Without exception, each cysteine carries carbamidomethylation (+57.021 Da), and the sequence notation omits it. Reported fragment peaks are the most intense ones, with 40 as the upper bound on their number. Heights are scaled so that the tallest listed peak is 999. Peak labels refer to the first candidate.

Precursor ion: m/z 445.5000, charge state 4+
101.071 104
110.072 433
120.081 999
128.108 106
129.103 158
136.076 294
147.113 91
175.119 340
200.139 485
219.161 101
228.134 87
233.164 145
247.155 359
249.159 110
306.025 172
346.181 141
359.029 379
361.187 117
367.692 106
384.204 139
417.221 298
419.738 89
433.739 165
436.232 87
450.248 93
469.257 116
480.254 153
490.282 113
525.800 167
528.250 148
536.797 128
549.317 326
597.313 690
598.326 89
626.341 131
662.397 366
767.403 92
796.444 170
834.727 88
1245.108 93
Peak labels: 175.12 -> y1 +R; 346.18 -> y3 +GN; 417.22 -> y4 +A; 767.40 -> b7; 384.20 -> b7++; 433.74 -> b8++ +V; 490.28 -> b9++ +L; 525.80 -> b10++ +A; 528.25 -> y5-NH3; 101.07 -> imm Q; 110.07 -> imm H
Match: VSEKVSHVLAALQAGNR - 0.90
Modified residues: none
Chemical formula: C76H131N25O24
Theoretical neutral mass: 1777.9799 Da
Error: -5.0 ppm
Explained intensity: 25%
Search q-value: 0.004
Order taken from the database: V1-H7, A11-Q13, G15-N16

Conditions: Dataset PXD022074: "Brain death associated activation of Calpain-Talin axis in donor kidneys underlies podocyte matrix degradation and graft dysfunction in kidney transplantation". Source species: Homo sapiens. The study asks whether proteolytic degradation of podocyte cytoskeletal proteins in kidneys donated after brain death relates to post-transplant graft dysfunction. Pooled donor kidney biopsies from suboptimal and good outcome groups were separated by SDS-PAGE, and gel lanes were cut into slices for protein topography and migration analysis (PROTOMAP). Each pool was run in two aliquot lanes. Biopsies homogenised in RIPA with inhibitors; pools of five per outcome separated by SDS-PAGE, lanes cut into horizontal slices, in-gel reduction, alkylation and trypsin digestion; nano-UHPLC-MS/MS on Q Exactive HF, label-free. The sample: run type: fraction series; material: kidney cortex biopsy, pooled; fraction: gel slice 04. Peptides were produced with trypsin as the protease. Instrument: Q Exactive HF.